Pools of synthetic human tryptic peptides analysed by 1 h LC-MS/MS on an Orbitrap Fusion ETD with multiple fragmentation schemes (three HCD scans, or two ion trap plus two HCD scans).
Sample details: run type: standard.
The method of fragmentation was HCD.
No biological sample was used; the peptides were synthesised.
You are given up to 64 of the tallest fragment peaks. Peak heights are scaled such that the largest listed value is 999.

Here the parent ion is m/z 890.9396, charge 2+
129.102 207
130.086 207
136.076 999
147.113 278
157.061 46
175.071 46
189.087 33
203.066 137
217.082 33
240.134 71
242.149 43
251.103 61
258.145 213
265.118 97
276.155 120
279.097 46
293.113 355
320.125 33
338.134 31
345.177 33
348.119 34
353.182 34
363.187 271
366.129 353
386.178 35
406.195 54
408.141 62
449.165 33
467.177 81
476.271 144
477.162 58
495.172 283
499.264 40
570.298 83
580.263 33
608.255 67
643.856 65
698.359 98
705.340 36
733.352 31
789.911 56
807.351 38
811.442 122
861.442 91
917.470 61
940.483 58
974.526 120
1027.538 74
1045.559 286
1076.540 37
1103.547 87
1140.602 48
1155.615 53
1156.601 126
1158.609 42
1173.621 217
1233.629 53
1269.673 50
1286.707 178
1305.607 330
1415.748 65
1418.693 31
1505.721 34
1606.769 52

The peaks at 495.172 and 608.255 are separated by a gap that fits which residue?
It works out to 113.083, which fits leucine or isoleucine (L/I) (residue mass 113.084).

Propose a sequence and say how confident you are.
SDYELQALRNDLSEK
Assignment confidence: very high, 99%
Other possibilities: none in contention

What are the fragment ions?
147.11 = y1 | 276.16 = y2 | 363.19 = y3 | 476.27 = y4 | 705.34 = y6 | 861.44 = y7 | 974.53 = y8 | 1045.56 = y9 | 1173.62 = y10 | 1286.71 = y11 | 643.86 = y11²⁺ | 1415.75 = y12 | 789.91 = y13²⁺ | 203.07 = b2 | 366.13 = b3 | 495.17 = b4 | 608.26 = b5 | 807.35 = b7 | 1076.54 = b9 | 1305.61 = b11 | 1418.69 = b12 | 1505.72 = b13 | 129.10 = y1-H2O | 130.09 = y1-NH3 | 258.15 = y2-H2O | 345.18 = y3-H2O | 1155.62 = y10-H2O | 1156.60 = y10-NH3 | 1269.67 = y11-NH3 | 348.12 = b3-H2O | 477.16 = b4-H2O | 175.07 = a2 | 338.13 = a3 | 467.18 = a4 | 580.26 = a5 | 189.09 = int SE-CO | 217.08 = int SE | 242.15 = int LQ | 251.10 = int DY-CO | 265.12 = int YE-CO | 279.10 = int DY | 293.11 = int YE | 386.18 = int RND | 406.20 = int YEL | 408.14 = int DYE | 499.26 = int LRND | 136.08 = immonium Y

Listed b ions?
b2, b3, b4, b5, b7, b9, b11, b12 and b13.

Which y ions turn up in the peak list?
y1, y2, y3, y4, y6, y7, y8, y9, y10, y11, y12 and y13.

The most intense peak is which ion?
Peak m/z 136.076 -> immonium Y: the immonium ion of tyrosine.

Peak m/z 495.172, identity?
The signal at m/z 495.172 corresponds to b4, namely the first 4 residues (SDYE), charge 1+.